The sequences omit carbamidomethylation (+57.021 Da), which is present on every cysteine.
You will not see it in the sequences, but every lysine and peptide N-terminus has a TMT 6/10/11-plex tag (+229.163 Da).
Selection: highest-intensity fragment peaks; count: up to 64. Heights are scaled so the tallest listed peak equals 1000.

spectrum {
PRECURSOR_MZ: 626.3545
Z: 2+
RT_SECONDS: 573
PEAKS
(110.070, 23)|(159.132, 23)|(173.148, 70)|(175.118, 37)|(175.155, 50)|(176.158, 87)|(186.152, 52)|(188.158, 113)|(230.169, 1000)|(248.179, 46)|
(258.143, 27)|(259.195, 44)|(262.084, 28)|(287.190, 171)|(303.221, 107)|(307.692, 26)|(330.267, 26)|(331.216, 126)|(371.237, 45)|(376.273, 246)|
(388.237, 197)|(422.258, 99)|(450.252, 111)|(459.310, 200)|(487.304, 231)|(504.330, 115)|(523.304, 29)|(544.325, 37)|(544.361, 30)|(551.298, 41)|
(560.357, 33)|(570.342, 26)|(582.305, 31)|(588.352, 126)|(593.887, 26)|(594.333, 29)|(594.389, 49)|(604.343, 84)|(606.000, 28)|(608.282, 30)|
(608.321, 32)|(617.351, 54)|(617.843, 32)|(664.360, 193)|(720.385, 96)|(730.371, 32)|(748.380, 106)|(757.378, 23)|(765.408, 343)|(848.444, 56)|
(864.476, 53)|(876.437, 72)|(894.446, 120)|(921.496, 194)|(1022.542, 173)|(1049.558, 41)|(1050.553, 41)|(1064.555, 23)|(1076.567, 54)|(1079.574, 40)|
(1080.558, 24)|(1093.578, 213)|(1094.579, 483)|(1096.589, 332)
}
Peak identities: 376.27: y1; 504.33: y2; 664.36: y3; 765.41: y4; 864.48: y5; 921.50: y6; 331.22: b1; 388.24: b2; 487.30: b3; 588.35: b4; 748.38: b5; 876.44: b6; 570.34: b4-H2O; 730.37: b5-H2O; 303.22: a1; 459.31: a3; 560.36: a4; 720.39: a5; 848.44: a6; 617.35: prec-H2O++; 617.84: prec-NH3++; 258.14: internal GVT; 230.17: intact tag
Proposed peptide: TGVTCQK
Assignment confidence: 0.99
Mods: only the fixed ones
Calculated monoisotopic mass: 1250.7059 Da
Backbone bonds with an ion: 6 of 6
Neutral mass: 1250.694 Da

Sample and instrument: Proteins were subjected to digestion with trypsin. Fragmented by HCD.